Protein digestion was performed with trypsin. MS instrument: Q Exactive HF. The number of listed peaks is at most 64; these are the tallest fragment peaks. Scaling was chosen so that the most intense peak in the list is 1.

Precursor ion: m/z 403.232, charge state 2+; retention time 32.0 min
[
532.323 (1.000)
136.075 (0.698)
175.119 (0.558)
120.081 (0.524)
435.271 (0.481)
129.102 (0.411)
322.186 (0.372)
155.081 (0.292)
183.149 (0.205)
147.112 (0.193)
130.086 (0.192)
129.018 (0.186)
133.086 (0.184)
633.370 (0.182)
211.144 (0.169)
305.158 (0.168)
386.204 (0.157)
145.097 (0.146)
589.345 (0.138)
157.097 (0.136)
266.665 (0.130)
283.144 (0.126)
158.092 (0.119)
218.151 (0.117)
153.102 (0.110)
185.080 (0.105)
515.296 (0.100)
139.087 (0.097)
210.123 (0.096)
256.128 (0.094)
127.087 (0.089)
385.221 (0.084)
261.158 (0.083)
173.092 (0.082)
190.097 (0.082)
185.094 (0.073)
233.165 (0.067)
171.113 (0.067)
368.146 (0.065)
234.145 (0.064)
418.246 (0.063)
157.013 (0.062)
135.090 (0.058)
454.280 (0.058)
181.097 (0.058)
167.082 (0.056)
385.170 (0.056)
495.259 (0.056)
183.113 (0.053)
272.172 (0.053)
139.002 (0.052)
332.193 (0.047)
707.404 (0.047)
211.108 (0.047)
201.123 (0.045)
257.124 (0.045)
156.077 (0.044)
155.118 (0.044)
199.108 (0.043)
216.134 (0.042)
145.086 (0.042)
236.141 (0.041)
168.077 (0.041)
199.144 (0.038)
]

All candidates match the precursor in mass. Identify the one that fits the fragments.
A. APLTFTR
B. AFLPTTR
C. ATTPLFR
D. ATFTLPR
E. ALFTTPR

Answer: C
Matched b and y ions per candidate: 1 for A, 2 for B, 7 for C, 4 for D and 3 for E.

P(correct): 0.95
Explained peaks:
120.08 → imm(F)
145.10 → a2
155.08 → b2-H2O
158.09 → y1-NH3
171.11 → int. TP-CO
173.09 → b2
175.12 → y1
181.10 → int. TP-H2O
183.15 → int. PL-CO
199.11 → int. TP
211.14 → int. PL
233.17 → int. LF-CO
256.13 → b3-H2O
261.16 → int. LF
266.67 → y4++
305.16 → y2-NH3
322.19 → y2
418.25 → y3-NH3
435.27 → y3
515.30 → y4-NH3
532.32 → y4
633.37 → y5